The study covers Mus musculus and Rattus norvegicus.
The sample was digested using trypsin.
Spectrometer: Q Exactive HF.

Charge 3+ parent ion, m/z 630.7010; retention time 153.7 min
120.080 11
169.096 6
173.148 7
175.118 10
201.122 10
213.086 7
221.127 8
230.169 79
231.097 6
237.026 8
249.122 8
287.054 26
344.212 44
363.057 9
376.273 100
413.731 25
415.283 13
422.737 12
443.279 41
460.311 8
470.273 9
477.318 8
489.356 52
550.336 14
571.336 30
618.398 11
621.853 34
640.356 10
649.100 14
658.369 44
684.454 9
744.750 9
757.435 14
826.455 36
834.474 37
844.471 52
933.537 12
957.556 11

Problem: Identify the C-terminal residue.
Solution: That is lysine (K).

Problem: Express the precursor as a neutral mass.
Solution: 1889.081 Da, from (m/z − 1.00728) × 3.

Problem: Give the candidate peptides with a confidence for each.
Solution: [TMT6plex]-NVQSVSIVDTELK[TMT6plex]
Estimated probability: 99%

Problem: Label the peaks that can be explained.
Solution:
376.27  y1
489.36  y2
618.40  y3
834.47  y5
933.54  y6
344.21  b1
443.28  b2
571.34  b3
658.37  b4
757.44  b5
844.47  b6
957.56  b7
640.36  b4-H2O
826.46  b6-H2O
415.28  a2
201.12  int(SI)
213.09  int(TE-H2O)
231.10  int(TE)
230.17  whole tag

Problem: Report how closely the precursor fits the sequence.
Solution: The error is -3.4 ppm, given a calculated m/z of 630.7031.

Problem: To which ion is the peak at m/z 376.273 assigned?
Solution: m/z 376.273 is y1: the last residue (K), charge 1+.